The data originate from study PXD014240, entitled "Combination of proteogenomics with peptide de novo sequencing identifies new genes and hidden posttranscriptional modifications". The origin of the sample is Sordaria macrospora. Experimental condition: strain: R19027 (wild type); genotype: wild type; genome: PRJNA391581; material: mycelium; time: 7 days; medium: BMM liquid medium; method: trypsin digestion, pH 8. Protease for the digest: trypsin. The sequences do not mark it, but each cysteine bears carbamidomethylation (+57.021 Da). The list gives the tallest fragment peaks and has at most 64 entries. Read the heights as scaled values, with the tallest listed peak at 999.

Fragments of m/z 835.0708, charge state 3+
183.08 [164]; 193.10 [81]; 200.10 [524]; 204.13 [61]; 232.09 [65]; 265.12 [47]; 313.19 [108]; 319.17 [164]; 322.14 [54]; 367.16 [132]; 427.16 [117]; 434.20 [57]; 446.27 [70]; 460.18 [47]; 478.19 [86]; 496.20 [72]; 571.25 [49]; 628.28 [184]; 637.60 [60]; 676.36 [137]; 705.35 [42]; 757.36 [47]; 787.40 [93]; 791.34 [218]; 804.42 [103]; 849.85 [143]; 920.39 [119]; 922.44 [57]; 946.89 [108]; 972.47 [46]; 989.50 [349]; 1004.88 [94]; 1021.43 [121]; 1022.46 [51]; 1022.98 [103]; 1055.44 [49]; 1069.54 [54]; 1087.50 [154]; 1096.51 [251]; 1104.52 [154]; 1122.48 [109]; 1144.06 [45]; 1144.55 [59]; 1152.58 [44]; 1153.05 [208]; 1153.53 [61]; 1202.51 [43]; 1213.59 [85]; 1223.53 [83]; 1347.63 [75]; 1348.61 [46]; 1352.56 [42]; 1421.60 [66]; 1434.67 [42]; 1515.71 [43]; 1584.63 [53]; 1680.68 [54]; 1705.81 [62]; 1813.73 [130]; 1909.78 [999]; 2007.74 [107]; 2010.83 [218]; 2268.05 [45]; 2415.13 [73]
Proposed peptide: AQIFSNHGTLSGWDGQQTENKGK, 0.99
Modified residues: none; Mass error: +0.7 ppm; Share of listed intensity explained: 32%; Cleavages seen: 12 of 22; From protein: Polysaccharide lyase (SMACR_09293, A0A8S9A3G3); Protein's organism: Sordaria macrospora; Observed mass: 2502.191 Da; Order taken from the database: A1-Q2, F4-H7, G8-L10, G15-Q16, T18-E19, N20-K21, G22-K23
Peak assignments: 204.13 = y2 +GK, 446.27 = y4 +NK, 676.36 = y6 +TE, 804.42 = y7 +Q, 989.50 = y9 +GQ, 1104.52 = y10 +D, 1347.63 = y12 +GW, 1434.67 = y13 +S, 1705.81 = y16 +GTL, 200.10 = b2 +AQ, 313.19 = b3 +I, 1069.54 = b10, 1213.59 = b12 +SG, 787.40 = y7-NH3, 972.47 = y9-NH3, 1087.50 = y10-NH3, 2415.13 = y22-NH3, 183.08 = b2-NH3